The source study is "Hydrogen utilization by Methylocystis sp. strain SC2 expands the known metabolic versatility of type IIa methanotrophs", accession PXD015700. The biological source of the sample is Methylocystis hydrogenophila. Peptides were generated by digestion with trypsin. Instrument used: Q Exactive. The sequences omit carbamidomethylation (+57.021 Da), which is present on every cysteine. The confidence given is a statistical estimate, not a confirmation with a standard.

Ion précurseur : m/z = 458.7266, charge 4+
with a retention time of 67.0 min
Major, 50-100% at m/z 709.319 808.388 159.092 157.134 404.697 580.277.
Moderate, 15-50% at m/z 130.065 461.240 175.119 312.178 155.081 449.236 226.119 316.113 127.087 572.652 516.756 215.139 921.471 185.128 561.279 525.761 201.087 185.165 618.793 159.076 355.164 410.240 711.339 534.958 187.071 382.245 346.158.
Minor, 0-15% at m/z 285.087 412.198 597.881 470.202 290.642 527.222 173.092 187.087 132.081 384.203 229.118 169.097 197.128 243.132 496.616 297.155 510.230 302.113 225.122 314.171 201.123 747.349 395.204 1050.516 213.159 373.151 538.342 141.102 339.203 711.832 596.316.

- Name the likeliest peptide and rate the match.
  ALGPAWDAEIVEMHHR, probability 0.99

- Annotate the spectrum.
  y1 at 175.119 | y2 at 312.178 | y3 at 449.236 | y3++ at 225.122 | y4 at 580.277 | y4++ at 290.642 | y5 at 709.319 | y5++ at 355.164 | y6 at 808.388 | y6++ at 404.697 | y7 at 921.471 | y7++ at 461.240 | y8 at 1050.516 | y8++ at 525.761 | y9++ at 561.279 | y10++ at 618.793 | y11++ at 711.832 | y12++ at 747.349 | b2 at 185.128 | b4 at 339.203 | b5 at 410.240 | b6 at 596.316 | b7 at 711.339 | y5-H2O++ at 346.158 | y8-H2O++ at 516.756 | a2 at 157.134 | a5 at 382.245 | internal GP-CO at 127.087 | internal PA-CO at 141.102 | internal GP at 155.081 | internal DA-CO at 159.076 | internal PA at 169.097 | internal AE-CO at 173.092 | internal IV-CO at 185.165 | internal DA at 187.071 | internal AE at 201.087 | internal VE-CO at 201.123 | internal IV at 213.159 | internal EI-CO at 215.139 | internal GPA at 226.119 | internal VE at 229.118 | internal EI at 243.132 | internal WD at 302.113 | internal AEI at 314.171 | internal DAE at 316.113 | internal AWD at 373.151 | internal GPAW at 412.198 | internal PAWD at 470.202 | imm(W) at 159.092

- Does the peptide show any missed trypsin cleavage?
  Missed sites: 0.